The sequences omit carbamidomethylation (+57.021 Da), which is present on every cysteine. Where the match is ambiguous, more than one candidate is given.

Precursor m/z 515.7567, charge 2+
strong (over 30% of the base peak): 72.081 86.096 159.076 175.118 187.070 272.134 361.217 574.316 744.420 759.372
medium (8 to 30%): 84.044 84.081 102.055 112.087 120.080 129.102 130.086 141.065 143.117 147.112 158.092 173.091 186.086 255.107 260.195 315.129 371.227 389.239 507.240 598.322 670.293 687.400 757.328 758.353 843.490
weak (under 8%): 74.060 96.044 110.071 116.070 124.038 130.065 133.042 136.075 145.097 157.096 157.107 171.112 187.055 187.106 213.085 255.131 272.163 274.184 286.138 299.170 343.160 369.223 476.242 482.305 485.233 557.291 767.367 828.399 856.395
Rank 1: RDPWDSVR
Reliability: near certain, 99%
Other contenders: n/a
PTMs: none
Formula: C44H67N15O14
Precursor error: -0.3 ppm
Matched intensity: 34%
Source protein: CRYAB (MEDL_63267, A0A8S3VBZ7)
Location: 34-41
Species: Mytilus edulis
Residues whose order the peaks leave open: R1-D2, P3-W4
Ion assignments: 72.08 imm V, 759.37 y6+, 175.12 y1+, 361.22 y3+, 272.13 b2+, 670.29 b5+, 507.24 prec-NH3++, 255.11 b2-NH3+, 757.33 b6+, 112.09 imm R-NH3, 158.09 y1-NH3+, 157.11 y1-H2O+, 274.18 y2+, 476.24 y4+, 828.40 a7+, 856.40 b7+
Further peaks fit a co-eluting peptide: GEVGLGQELK [z=2] - 147.11 y1+, 187.07 b2+, 260.20 y2+, 286.14 b3+, 343.16 b4+, 389.24 y3+, 574.32 y5+, 687.40 y6+, 744.42 y7+, 843.49 y8+

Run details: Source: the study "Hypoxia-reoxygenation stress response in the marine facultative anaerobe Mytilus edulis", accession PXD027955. Sample origin: Mytilus edulis. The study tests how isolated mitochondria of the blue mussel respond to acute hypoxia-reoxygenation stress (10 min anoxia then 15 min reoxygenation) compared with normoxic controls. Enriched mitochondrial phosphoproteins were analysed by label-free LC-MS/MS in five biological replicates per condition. Sample details: material: digestive gland mitochondria; extract: phosphoprotein enrichment; treatment: normoxic control. Peptides were generated by digestion with trypsin. Instrument for these spectra: Q Exactive.